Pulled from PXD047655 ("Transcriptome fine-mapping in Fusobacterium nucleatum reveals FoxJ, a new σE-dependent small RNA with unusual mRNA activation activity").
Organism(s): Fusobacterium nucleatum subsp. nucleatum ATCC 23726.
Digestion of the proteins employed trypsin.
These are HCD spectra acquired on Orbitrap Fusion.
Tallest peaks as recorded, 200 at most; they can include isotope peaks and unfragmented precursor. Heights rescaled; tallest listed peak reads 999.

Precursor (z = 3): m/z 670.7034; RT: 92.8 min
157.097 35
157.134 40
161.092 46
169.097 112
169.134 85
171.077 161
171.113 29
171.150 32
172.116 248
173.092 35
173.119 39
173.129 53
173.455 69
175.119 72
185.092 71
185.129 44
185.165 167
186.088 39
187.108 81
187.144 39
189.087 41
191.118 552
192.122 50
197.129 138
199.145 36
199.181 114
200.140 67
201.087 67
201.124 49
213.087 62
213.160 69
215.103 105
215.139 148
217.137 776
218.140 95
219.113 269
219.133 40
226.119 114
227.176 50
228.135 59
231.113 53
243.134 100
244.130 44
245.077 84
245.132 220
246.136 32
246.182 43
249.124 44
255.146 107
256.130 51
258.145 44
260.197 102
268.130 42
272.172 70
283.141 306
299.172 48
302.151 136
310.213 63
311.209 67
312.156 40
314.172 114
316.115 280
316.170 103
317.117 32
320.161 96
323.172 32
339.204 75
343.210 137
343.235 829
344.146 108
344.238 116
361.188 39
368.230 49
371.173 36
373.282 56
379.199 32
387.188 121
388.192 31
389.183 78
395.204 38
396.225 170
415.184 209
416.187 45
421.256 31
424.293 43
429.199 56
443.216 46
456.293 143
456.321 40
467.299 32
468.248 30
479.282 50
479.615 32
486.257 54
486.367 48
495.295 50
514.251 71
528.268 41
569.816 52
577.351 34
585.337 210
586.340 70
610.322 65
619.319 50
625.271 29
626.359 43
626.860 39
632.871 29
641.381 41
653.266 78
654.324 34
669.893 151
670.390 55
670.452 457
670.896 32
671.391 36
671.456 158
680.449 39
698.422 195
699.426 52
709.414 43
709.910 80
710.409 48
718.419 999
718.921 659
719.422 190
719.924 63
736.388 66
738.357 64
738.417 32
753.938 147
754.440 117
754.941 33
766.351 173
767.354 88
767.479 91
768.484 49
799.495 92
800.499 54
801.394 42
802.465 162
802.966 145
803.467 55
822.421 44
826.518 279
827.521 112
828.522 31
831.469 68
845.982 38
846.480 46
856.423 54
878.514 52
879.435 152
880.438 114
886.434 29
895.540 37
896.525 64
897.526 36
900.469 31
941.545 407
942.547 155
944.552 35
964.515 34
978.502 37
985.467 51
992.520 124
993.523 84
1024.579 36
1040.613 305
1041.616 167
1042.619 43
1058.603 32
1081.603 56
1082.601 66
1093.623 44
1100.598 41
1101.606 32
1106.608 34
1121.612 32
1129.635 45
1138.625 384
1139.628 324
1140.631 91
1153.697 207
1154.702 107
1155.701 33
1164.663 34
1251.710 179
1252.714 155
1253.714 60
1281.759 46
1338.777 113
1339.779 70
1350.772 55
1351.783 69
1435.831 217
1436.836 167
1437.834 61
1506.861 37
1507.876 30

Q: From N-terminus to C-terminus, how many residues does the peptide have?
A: 19 residues long.

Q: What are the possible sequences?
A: AFTSPAPGQLVDKIEIAPR
Confidence: 99%
Close rivals: none

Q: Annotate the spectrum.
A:
175.12  y1+
272.17  y2+
343.21  y3+
456.29  y4+
585.34  y5+
698.42  y6+
826.52  y7+
941.55  y8+
1040.61  y9+
1153.70  y10+
577.35  y10++
1281.76  y11+
641.38  y11++
1338.78  y12+
1435.83  y13+
718.42  y13++
1506.86  y14+
753.94  y14++
802.47  y15++
845.98  y16++
219.11  b2+
320.16  b3+
255.15  y2-NH3+
632.87  y11-NH3++
709.41  y13-H2O++
709.91  y13-NH3++
302.15  b3-H2O+
389.18  b4-H2O+
654.32  b7-H2O+
191.12  a2+
226.12  APG internal
256.13  SPA internal
283.14  PGQ internal
299.17  GQL internal
314.17  EIA internal
323.17  PAPG internal
396.23  PGQL internal
486.26  DKIE internal
495.30  PGQLV internal
610.32  PGQLVD internal
192.12  a2+ isotope
586.34  y5+ isotope
699.43  y6+ isotope
710.41  y13-NH3++ isotope
718.92  y13++ isotope
719.42  y13++ 2nd isotope
719.92  y13++ 3rd isotope
754.44  y14++ isotope
754.94  y14++ 2nd isotope
802.97  y15++ isotope
803.47  y15++ 2nd isotope
827.52  y7+ isotope
828.52  y7+ 2nd isotope
846.48  y16++ isotope
942.55  y8+ isotope
1041.62  y9+ isotope
1042.62  y9+ 2nd isotope
1154.70  y10+ isotope
1155.70  y10+ 2nd isotope
1339.78  y12+ isotope
1436.84  y13+ isotope
1437.83  y13+ 2nd isotope
1507.88  y14+ isotope
Apparently also in the isolation window: MLAEDVVIGGEQSGHIILK [z=3] - b2+ 245.13, y2+ 260.20, b3+ 316.17, y3+ 373.28, y4+ 486.37, y6+ 680.45, y7+ 767.48, y8+ 895.54, y9+ 1024.58, y10+ 1081.60, y11+ 1138.63, y12+ 1251.71, y13+ 1350.77